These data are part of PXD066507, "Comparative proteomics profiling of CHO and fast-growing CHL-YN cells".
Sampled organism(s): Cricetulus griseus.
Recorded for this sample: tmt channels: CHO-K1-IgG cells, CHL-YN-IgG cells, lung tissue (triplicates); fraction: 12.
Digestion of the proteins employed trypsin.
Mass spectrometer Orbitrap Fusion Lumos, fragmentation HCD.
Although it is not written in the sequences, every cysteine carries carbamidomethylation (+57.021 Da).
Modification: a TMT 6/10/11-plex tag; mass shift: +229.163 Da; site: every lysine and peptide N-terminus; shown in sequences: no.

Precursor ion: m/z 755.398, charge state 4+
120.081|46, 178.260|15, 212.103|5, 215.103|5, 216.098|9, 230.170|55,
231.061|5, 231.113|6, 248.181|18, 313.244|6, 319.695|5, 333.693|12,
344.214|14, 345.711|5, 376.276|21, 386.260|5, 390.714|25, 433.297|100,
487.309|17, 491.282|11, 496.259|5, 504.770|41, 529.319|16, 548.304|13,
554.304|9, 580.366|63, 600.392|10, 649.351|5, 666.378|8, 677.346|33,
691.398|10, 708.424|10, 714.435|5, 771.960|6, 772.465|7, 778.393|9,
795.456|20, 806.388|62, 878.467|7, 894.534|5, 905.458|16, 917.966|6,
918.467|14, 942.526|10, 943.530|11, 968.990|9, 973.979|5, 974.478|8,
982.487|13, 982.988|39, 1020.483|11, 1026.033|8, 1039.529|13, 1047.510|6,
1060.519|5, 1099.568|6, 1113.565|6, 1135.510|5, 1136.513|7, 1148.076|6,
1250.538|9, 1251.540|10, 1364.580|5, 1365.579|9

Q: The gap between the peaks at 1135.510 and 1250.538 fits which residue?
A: The interval measures 115.028 and matches aspartate (D), residue mass 115.027.

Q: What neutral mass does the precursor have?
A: 3017.563 Da, which is the difference m/z − 1.00728 multiplied by 4.

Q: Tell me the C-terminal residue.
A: Lysine, i.e. K.

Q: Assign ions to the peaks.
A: 376.28 (y1 +K), 433.30 (y2 +G), 580.37 (y3 +F), 708.42 (y4 +Q), 795.46 (y5 +S), 942.53 (y6 +F), 344.21 (b1 +N), 491.28 (b2 +F), 548.30 (b3 +G), 677.35 (b4 +E), 806.39 (b5 +E), 905.46 (b6 +V), 1020.48 (b7 +D), 1135.51 (b8 +D), 1250.54 (b9 +D), 1364.58 (b10 +N), 917.97 (b12²⁺ +LK), 982.49 (b13²⁺ +E), 691.40 (y4-NH3), 973.98 (b13-NH3²⁺), 649.35 (a4), 778.39 (a5), 215.10 (int VD), 216.10 (int SQ), 231.06 (int DD), 487.31 (int KE), 600.39 (int LKE), 714.44 (int NLKE), 120.08 (imm(F)), 230.17 (tag ion), 943.53 (y6 isotope), 974.48 (b13-NH3²⁺ isotope), 1251.54 (b9 isotope)

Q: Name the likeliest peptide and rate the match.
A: NFGEEVDDDNLKELFSQFGK
Match confidence: firm

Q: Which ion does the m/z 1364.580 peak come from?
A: For m/z 1364.580, the assignment is b10: the first 10 residues (NFGEEVDDDN), charge 1+.

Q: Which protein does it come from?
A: Polyadenylate-binding protein (Pabpc4, A0A8C2MFB6), residues 197 to 216 (other genes whose proteins hold it: 1).

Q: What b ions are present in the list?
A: b1, b2, b3, b4, b5, b6, b7, b8, b9, b10, b12 and b13.